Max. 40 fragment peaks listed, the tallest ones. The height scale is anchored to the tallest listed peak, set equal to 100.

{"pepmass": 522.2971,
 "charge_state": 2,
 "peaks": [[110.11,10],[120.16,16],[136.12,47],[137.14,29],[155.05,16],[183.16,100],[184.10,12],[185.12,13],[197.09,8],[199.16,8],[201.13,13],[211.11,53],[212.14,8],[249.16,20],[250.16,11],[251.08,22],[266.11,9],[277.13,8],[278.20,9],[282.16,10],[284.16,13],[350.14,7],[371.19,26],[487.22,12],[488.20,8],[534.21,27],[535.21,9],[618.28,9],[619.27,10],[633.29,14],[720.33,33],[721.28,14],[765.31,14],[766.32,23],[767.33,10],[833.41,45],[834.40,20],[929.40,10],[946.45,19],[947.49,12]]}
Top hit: PLISVYSEK(+8.01)
Posterior probability: 0.99
Other candidates: n/a
Formula: C42[13C]6H78N8[15N]2O15
Precursor error: +0.6 ppm
Bonds covered: 8 of 8
Protein: Large ribosomal subunit protein uL4 (RPL4, P36578)
Organism: Homo sapiens
Order not fixed by the main ion series: none
Fragment annotation: [(136.12, "imm. Y"), (155.05, "y_1"), (183.16, "a_2"), (211.11, "b_2"), (266.11, "y_2-H2O"), (284.16, "y_2"), (371.19, "y_3"), (534.21, "y_4"), (535.21, "y_4 isotope"), (633.29, "y_5"), (720.33, "y_6"), (721.28, "y_6 isotope"), (833.41, "y_7"), (834.40, "y_7 isotope"), (946.45, "y_8"), (947.49, "y_8 isotope")]

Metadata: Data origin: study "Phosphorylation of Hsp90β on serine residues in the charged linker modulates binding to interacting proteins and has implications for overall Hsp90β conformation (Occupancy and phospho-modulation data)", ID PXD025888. Sample from Homo sapiens. Spectra were acquired on Orbitrap Fusion. Fragment masses are of low resolution, good to about 0.5 m/z.